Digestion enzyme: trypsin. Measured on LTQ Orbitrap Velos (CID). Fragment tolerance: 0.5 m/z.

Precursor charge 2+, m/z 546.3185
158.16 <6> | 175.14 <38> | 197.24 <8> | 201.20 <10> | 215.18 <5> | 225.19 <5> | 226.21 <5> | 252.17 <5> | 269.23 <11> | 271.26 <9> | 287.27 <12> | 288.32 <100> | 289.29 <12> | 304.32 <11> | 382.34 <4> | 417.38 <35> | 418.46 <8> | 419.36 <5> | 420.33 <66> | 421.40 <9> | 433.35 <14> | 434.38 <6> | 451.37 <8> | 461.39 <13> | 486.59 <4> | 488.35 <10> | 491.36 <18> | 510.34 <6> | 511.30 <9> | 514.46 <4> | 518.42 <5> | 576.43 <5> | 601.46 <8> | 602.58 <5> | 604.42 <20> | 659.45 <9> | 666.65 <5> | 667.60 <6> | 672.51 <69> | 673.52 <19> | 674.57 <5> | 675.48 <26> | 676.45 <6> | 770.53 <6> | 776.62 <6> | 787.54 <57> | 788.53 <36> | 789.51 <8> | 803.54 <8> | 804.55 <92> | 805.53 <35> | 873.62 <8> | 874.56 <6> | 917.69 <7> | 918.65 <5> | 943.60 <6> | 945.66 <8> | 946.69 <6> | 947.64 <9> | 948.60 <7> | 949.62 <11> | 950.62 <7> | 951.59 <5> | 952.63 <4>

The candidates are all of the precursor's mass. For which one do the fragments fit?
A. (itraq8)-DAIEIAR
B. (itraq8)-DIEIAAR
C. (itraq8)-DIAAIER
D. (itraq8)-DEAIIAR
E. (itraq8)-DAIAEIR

E

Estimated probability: 98%
Peak assignments: 158.16 y1-NH3, 175.14 y1, 271.26 y2-NH3, 288.32 y2, 417.38 y3, 418.46 y3 isotope, 420.33 b1, 421.40 b1 isotope, 488.35 y4, 491.36 b2, 576.43 a3, 601.46 y5, 604.42 b3, 672.51 y6, 673.52 y6 isotope, 675.48 b4, 676.45 b4 isotope, 776.62 a5, 804.55 b5, 805.53 b5 isotope, 917.69 b6, 918.65 b6 isotope